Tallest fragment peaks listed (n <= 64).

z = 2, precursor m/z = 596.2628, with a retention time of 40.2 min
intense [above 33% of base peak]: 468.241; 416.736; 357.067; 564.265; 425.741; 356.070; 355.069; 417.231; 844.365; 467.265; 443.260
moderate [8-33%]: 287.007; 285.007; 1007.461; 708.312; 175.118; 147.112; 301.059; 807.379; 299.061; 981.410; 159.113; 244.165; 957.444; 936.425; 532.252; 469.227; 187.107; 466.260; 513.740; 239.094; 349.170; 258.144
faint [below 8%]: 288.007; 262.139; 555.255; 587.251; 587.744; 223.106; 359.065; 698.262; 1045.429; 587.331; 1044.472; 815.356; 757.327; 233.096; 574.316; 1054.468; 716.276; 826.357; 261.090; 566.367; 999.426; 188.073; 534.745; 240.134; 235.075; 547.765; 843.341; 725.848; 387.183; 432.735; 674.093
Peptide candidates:
1. M(ox)SISEGTVSDK, carrying a sodium ion in place of a proton (+21.982 Da) at an undetermined site (prob. 0.40)
Precursor neutral mass: 1190.511 Da
Matched peaks: 564.265 -> p-CH4SO 2+, 844.365 -> y8, 147.112 -> y1, 981.410 -> b10-CH4SO, 957.444 -> y9, 532.252 -> y5-NH3, 513.740 -> y10-H2O 2+, 349.170 -> y3, 262.139 -> y2, 587.251 -> p-H2O 2+, 587.744 -> p-NH3 2+, 1045.429 -> b10, 1044.472 -> y10, 815.356 -> a8, 757.327 -> y7, 826.357 -> y8-H2O, 235.075 -> b2, 843.341 -> b8

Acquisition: Sample from Rattus norvegicus. Sample details: material: beta cell line (insulinoma cells); extract: anti-FLAG co-immunoprecipitate, on-bead tryptic digest. Digested with trypsin. Run on Q Exactive, fragmented with HCD.